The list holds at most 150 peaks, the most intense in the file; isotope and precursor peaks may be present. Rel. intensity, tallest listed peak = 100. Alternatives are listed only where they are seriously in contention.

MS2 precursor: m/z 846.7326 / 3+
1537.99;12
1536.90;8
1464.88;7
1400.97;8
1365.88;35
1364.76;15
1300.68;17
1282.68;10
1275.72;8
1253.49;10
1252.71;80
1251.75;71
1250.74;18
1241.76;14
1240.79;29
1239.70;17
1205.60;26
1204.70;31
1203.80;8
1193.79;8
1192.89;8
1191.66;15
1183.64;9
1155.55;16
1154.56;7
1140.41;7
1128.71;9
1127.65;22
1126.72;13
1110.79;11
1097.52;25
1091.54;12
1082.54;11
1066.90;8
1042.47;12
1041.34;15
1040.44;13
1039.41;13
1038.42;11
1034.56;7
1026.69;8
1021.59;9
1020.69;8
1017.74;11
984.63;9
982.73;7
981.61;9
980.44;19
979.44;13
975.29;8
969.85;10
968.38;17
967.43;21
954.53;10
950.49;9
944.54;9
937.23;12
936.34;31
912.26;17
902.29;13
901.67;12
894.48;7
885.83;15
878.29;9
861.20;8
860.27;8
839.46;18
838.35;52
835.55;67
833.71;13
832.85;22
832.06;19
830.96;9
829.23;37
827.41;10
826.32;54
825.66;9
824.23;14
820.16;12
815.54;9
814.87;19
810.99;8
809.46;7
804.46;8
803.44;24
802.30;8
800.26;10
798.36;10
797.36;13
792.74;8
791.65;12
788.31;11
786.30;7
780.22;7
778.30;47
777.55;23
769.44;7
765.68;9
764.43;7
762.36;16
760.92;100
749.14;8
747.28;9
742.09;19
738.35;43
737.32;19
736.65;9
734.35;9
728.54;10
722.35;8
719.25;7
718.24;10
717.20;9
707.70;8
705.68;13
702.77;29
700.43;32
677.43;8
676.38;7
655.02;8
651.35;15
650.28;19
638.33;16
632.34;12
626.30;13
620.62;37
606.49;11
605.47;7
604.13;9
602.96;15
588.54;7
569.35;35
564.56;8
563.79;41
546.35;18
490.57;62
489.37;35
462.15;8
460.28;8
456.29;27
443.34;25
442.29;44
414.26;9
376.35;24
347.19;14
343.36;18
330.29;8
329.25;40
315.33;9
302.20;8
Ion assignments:
347.19 y3
460.28 y4
632.34 y5-H2O
650.28 y5 or y11²⁺
676.38 a5
700.43 b10²⁺
737.32 y6
780.22 y13²⁺
786.30 b12²⁺
838.35 y7
839.46 y7 13C
901.67 b14²⁺
967.43 y8
979.44 b7
1038.42 y9
1097.52 y19²⁺
1239.70 b9
Peptide call: (+229.16)-DTNGSQFFIC(+57.02)TAETSW(+3.99)LDGR
Posterior probability: 0.40

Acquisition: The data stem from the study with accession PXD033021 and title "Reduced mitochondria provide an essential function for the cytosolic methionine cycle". This sample is of Paratrimastix pyriformis origin. The sample: material: cells; tmt channels: differential centrifugation subcellular fractions (LOPIT). Enzymatic digestion was performed using trypsin. Measured on Orbitrap Fusion (CID). Fragment tolerance: 0.5 m/z.